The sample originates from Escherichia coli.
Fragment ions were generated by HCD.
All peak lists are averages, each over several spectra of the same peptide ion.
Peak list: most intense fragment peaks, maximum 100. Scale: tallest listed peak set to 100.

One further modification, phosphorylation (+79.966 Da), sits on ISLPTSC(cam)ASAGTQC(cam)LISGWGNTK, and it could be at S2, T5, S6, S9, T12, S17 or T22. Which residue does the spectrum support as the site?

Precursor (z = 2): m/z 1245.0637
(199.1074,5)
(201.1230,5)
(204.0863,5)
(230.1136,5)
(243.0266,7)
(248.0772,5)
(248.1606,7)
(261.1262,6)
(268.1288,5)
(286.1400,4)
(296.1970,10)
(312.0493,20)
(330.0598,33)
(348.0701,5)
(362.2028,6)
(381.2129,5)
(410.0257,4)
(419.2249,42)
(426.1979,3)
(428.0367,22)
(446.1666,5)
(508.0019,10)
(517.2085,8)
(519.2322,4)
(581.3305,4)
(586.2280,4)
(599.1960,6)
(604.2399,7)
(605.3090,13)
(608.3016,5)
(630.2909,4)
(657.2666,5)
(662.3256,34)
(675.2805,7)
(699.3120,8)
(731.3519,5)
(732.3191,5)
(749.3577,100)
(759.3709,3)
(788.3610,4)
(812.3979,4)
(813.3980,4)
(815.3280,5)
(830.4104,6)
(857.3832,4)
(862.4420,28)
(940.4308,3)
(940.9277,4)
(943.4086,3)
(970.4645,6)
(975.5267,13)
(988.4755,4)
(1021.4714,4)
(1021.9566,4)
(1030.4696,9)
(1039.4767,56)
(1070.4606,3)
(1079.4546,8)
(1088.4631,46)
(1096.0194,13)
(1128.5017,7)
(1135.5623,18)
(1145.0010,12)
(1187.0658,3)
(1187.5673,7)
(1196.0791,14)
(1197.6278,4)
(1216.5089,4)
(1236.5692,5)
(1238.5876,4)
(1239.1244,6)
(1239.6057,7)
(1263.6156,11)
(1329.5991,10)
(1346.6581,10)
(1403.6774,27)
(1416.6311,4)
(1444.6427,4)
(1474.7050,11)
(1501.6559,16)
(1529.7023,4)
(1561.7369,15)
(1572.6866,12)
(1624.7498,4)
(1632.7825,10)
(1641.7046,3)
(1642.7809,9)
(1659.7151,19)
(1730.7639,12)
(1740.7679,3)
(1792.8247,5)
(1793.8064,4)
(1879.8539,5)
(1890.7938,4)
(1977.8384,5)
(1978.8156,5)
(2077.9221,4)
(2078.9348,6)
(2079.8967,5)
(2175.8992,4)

The observation of b10 at 988.4755, y13 at 1501.6559 and y14 at 1572.6866 is consistent with T12 and inconsistent with S9. It is T12, and not S17, that fits y7 at 749.3577, y8 at 862.4420 and y10 at 1135.5623. There is a fit between y13 at 1501.6559, y14 at 1572.6866 and y15 at 1659.7151 and T12, and none between y13 at 1501.6559, y14 at 1572.6866 and y15 at 1659.7151 and S6. The site is T12, that is, ISLPTSC(cam)ASAGT(ph)QC(cam)LISGWGNTK.

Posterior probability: 99%
Explained peaks:
- y7, 749.3577
- y20-H3PO4++, 1039.4767
- y20++, 1088.4631
- y4, 419.2249
- y6, 662.3256
- y8, 862.4420
- y13-H3PO4, 1403.6774
- y15, 1659.7151
- y10, 1135.5623
- y13, 1501.6559
- y15-H3PO4, 1561.7369
- prec-H3PO4++, 1196.0791
- y21-H3PO4++, 1096.0194
- y9, 975.5267
- y5, 605.3090
- y14, 1572.6866
- y16, 1730.7639
- y21++, 1145.0010
- y11, 1263.6156
- y14-H3PO4, 1474.7050
- b3-H2O, 296.1970
- y16-H3PO4, 1632.7825
- y12-H3PO4, 1346.6581
- b16-H3PO4, 1642.7809
- int(PTSC(cam)A), 517.2085
- y20-H2O++, 1079.4546
- int(PTSC(cam)AS), 604.2399
- y2, 248.1606
- b8, 830.4104
- y20-H3PO4 isotope, 2078.9348
- y3, 362.2028
- b10-H2O, 970.4645
- int(ASA), 230.1136
- y17-H3PO4, 1792.8247
- b2, 201.1230
- y7-H2O, 731.3519
- y18-H3PO4, 1879.8539
- int(PT), 199.1074
- int(PTSC(cam)), 446.1666
- y18, 1977.8384
- int(PTS-H2O), 268.1288
- y18 isotope, 1978.8156
- y17, 1890.7938
- b6-H2O, 581.3305
- b15-H3PO4, 1529.7023
- y18-H3PO4++ isotope, 940.9277
- y20-H3PO4, 2077.9221
- b14-H3PO4, 1416.6311
- y17-H3PO4 isotope, 1793.8064
- b10, 988.4755
- b8-H2O isotope, 813.3980
- y12, 1444.6427
- b8-H2O, 812.3979
- y20, 2175.8992
- int(PTS), 286.1400
- b7, 759.3709
- y18-H3PO4++, 940.4308
- y15-H2O, 1641.7046
- b16, 1740.7679